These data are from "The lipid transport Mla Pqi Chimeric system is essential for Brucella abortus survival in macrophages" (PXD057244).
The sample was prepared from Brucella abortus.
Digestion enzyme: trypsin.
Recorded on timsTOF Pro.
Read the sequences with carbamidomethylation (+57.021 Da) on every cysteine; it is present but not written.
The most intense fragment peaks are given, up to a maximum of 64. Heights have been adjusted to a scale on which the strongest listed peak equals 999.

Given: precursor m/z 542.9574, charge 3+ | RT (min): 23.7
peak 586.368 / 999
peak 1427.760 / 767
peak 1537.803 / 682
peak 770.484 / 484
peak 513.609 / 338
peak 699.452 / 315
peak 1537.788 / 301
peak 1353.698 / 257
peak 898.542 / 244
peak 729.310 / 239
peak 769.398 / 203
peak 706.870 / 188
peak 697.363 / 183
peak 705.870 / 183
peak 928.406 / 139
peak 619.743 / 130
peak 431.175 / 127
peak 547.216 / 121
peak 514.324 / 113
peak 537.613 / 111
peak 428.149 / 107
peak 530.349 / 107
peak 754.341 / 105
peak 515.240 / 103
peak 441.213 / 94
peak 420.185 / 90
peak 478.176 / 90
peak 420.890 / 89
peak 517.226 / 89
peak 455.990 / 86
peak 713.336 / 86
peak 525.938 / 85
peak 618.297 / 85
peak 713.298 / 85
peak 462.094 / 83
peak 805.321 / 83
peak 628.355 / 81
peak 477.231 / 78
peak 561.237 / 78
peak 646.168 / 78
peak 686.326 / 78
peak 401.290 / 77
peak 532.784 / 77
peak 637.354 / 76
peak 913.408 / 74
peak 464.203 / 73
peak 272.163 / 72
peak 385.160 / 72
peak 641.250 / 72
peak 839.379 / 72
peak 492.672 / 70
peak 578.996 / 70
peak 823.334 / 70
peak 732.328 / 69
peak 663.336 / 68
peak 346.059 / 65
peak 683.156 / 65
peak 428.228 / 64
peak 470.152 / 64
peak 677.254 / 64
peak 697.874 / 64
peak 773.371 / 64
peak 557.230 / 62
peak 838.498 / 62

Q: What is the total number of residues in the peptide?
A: Number of residues: 15.

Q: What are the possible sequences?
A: AQGDDNKQAIGQIIR
Posterior probability: 99%
Close rivals: none close

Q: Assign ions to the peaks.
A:
- y_3, 401.290
- y_5, 586.368
- y_6, 699.452
- y_7, 770.484
- y_8, 898.542
- y_11^2, 628.355
- y_13, 1427.760
- b_7, 729.310
- b_9, 928.406
- y_12-17, 1353.698
- y_13-17^2, 705.870
- y_14-18, 1537.803
- y_14-18^2, 769.398
- b_5-17, 470.152
- b_8-18^2, 420.185

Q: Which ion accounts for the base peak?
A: m/z 586.368 is due to y_5, that is, the last 5 residues (GQIIR), charge 1+.

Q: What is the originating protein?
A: UPF0303 protein BruAb1_1406 (BruAb1_1406, Q57C98), residues 2 to 16.

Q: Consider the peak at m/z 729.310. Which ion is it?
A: m/z 729.310 represents b_7, namely the first 7 residues (AQGDDNK), charge 1+.